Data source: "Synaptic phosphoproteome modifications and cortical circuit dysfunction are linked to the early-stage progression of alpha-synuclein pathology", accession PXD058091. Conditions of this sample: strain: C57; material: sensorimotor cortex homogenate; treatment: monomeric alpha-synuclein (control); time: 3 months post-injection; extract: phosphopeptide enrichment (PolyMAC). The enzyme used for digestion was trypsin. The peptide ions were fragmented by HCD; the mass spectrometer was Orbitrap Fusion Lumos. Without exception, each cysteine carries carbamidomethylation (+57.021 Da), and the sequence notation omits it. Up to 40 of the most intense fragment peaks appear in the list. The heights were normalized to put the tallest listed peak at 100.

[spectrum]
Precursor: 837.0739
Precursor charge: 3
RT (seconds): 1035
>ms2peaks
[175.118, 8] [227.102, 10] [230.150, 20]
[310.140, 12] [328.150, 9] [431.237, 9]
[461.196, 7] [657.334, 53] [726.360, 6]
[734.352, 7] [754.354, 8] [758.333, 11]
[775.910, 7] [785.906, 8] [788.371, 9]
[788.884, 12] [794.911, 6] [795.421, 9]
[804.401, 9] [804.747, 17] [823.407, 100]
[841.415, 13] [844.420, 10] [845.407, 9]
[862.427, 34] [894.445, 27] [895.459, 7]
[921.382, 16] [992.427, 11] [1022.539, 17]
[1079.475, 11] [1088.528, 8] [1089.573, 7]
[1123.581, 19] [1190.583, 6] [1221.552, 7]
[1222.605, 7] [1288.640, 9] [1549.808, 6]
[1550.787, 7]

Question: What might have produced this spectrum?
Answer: KTGTSGTTQPETVTKAPS[+79.9663]PEQQR
Estimated probability: 99%
Alternative assignments: none

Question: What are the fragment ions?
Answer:
823.407,y7-H3PO4
657.334,y5
862.427,b9
894.445,y8-H3PO4
230.150,b2
1123.581,y10-H3PO4
1022.539,y9-H3PO4
921.382,y7
310.140,PET-H2O internal
992.427,y8
844.420,b9-H2O
227.102,PE internal
804.401,p-H3PO4(3+)
431.237,y3
845.407,b9-NH3
1288.640,b13
328.150,PET internal
175.118,y1
785.906,b16-H2O(2+)
1088.528,b11
1221.552,y10
461.196,y7(2+)
794.911,b16(2+)
726.360,y6-H3PO4
1549.808,y14-H3PO4

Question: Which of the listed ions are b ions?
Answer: b2, b9, b11, b13 and b16.